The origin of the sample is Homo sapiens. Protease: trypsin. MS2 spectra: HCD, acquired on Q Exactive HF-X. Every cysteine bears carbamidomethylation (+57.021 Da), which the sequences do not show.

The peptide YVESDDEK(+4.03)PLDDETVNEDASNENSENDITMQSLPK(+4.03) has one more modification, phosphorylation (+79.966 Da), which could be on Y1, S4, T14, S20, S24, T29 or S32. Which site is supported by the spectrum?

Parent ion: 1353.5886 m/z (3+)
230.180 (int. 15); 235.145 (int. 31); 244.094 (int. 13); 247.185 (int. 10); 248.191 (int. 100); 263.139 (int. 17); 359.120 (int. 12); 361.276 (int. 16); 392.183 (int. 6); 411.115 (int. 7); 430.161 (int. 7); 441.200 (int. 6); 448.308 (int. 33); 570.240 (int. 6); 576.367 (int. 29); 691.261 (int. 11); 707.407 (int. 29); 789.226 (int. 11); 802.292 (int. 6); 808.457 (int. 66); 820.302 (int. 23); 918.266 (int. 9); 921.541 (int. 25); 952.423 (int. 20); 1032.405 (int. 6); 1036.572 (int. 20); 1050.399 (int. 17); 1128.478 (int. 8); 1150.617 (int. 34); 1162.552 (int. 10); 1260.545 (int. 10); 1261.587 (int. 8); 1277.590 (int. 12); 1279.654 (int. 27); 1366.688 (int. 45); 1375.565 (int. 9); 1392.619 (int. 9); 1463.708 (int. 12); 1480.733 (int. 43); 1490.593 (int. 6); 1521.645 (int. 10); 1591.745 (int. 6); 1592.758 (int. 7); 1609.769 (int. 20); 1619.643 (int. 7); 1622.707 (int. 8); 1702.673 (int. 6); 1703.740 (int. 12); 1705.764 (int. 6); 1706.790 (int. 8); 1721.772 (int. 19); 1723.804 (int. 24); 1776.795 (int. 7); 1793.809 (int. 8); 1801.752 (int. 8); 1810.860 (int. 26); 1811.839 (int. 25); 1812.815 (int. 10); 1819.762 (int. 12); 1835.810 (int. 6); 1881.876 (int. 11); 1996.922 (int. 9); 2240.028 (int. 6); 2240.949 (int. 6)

The modification is located at S4, i.e. YVES(+79.97)DDEK(+4.03)PLDDETVNEDASNENSENDITMQSLPK(+4.03). Evidence: b2 at 263.139 and b3 at 392.183. Fits S4. Does not fit Y1. When tested against b8 at 1050.399, b11 at 1375.565 and b13 at 1619.643, the placement at S4 holds and the placement at T14 does not. Ion(s) b8 at 1050.399, y16 at 1810.860 and b15 at 1819.762: match for S4, no match for S20.

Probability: 99%
Assignments: 230.180 (y2-H2O) | 235.145 (a2) | 244.094 (int(NE)) | 248.191 (y2) | 263.139 (b2) | 359.120 (int(NED)) | 361.276 (y3) | 392.183 (b3) | 430.161 (int(NEDA)) | 441.200 (int(PLDD)) | 448.308 (y4) | 570.240 (int(PLDDE)) | 576.367 (y5) | 691.261 (b6-H3PO4) | 707.407 (y6) | 808.457 (y7) | 820.302 (b7-H3PO4) | 921.541 (y8) | 952.423 (b8-H3PO4) | 1036.572 (y9) | 1050.399 (b8) | 1150.617 (y10) | 1162.552 (b10-H3PO4) | 1260.545 (b10) | 1277.590 (b11-H3PO4) | 1279.654 (y11) | 1366.688 (y12) | 1375.565 (b11) | 1392.619 (b12-H3PO4) | 1463.708 (y13-NH3) | 1480.733 (y13) | 1490.593 (b12) | 1521.645 (b13-H3PO4) | 1591.745 (y14-H2O) | 1592.758 (y14-NH3) | 1609.769 (y14) | 1619.643 (b13) | 1622.707 (b14-H3PO4) | 1702.673 (b14-H2O) | 1706.790 (y15-NH3) | 1721.772 (b15-H3PO4) | 1723.804 (y15) | 1793.809 (y16-NH3) | 1801.752 (b15-H2O) | 1810.860 (y16) | 1819.762 (b15) | 1835.810 (b16-H3PO4) | 1881.876 (y17) | 1996.922 (y18)